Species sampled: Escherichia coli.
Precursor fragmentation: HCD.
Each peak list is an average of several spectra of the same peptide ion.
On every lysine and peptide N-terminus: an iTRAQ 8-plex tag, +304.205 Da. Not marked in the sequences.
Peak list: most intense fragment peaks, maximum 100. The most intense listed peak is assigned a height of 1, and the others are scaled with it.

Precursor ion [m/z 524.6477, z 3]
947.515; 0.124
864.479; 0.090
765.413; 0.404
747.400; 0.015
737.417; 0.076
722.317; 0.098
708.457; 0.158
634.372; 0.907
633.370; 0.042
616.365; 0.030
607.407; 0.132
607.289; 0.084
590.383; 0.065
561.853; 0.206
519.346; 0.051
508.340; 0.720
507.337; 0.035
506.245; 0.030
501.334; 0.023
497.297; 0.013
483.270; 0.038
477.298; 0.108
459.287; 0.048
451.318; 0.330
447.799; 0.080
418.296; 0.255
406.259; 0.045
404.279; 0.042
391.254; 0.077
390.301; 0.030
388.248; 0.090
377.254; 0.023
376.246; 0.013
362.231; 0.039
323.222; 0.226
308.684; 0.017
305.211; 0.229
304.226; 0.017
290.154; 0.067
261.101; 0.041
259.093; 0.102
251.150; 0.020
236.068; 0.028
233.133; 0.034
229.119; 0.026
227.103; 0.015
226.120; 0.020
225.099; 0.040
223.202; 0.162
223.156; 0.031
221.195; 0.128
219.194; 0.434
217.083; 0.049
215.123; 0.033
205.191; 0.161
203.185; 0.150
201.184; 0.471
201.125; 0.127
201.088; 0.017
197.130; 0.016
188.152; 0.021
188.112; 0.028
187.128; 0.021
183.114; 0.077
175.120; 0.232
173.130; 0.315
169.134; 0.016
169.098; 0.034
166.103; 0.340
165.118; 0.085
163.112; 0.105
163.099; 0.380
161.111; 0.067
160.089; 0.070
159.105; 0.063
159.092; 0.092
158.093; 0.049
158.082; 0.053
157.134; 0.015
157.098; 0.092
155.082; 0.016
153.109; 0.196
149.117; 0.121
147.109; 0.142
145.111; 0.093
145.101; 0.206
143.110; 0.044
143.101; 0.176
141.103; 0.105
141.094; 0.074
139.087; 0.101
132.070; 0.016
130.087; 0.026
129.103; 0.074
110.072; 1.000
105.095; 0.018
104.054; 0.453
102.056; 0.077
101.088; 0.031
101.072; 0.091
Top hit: LTDMVTVGK
Conf.: 99%
Other contenders: nothing close
Calculated monoisotopic mass: 1570.9214 Da
Source protein: D-alanyl-D-alanine carboxypeptidase DacC (dacC, P08506)
Protein positions: 87-95
Taxon: Escherichia coli
Annotation: 104.054: immonium M | 305.211: intact tag | 390.301: a1 | 418.296: b1 | 451.318: y1 | 501.334: b2-H2O | 508.340: y2 | 519.346: b2 | 590.383: y3-NH3 | 607.407: y3 | 616.365: b3-H2O | 634.372: b3 | 708.457: y4 | 737.417: a4 | 747.400: b4-H2O | 765.413: b4 | 864.479: b5 | 947.515: b6-H2O